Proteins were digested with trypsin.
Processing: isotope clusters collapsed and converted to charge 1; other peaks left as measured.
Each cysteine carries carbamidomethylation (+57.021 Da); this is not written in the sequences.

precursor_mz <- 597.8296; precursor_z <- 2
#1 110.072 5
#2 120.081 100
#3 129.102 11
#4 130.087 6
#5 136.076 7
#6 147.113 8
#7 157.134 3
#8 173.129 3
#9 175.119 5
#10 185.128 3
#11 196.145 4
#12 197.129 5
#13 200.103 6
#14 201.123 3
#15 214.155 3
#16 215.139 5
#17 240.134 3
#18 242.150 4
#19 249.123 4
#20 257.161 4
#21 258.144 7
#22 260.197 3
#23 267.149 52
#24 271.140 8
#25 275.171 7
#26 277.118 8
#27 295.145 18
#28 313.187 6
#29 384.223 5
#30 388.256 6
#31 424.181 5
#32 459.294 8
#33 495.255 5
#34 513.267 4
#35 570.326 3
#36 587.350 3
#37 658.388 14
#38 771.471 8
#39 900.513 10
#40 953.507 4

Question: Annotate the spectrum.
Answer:
y1 147.113
y2 275.171
y3 388.256
y4 459.294
y5 587.350
y6 658.388
y7 771.471
y8 900.513
b2 295.145
y1-18 129.102
y1-17 130.087
y2-18 257.161
y2-17 258.144
y5-17 570.326
a2 267.149
internal-IA-28 157.134
internal-IA 185.128
internal-AQ 200.103
internal-LQ-28 214.155
internal-LQ 242.150
internal-FE-28 249.123
internal-AQA 271.140
internal-FE 277.118
internal-IAQ 313.187
internal-IAQA 384.223
immonium F 120.081

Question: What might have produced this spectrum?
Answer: FFEIAQALQK, probability 99%

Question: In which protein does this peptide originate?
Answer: SFRICE_010535 (SFRICE_010535, A0A2H1WKK6, Spodoptera frugiperda), residues 224 to 233.

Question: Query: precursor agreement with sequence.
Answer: Referenced to the computed m/z of 597.8295, the error is +0.2 ppm.

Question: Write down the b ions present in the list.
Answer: b2.

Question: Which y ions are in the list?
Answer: y1, y2, y3, y4, y5, y6, y7 and y8.